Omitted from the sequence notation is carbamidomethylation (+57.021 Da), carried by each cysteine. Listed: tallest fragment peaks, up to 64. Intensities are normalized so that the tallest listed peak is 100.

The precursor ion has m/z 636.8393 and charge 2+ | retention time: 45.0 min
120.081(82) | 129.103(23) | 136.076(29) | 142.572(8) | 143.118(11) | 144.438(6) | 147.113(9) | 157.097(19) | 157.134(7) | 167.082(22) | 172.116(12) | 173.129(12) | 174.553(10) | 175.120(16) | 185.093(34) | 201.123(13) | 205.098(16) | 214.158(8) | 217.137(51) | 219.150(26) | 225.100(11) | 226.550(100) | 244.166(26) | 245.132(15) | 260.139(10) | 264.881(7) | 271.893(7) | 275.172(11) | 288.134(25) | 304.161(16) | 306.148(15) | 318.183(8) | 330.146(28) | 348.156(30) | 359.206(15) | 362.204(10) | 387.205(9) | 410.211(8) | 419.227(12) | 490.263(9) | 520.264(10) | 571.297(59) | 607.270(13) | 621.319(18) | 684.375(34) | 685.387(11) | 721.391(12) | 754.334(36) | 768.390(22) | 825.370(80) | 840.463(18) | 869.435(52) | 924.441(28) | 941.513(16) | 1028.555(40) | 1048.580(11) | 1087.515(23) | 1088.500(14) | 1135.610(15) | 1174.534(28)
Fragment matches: y1 175.120, y6 571.297, y7 684.375, y9 840.463, y10 941.513, y11 1028.555, b2 245.132, a2 217.137
Best candidate: MLSTGVLGPNAGR
Certainty: firm, 99%
Formula: C53H93N17O17S; Error: -1.2 ppm; Matched intensity: 19%; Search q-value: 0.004

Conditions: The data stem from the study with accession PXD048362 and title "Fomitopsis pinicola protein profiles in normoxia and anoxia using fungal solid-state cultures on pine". The sample derives from Fomitopsis pinicola. Proteolytic enzyme: trypsin. The spectra were recorded on Orbitrap Exploris 480.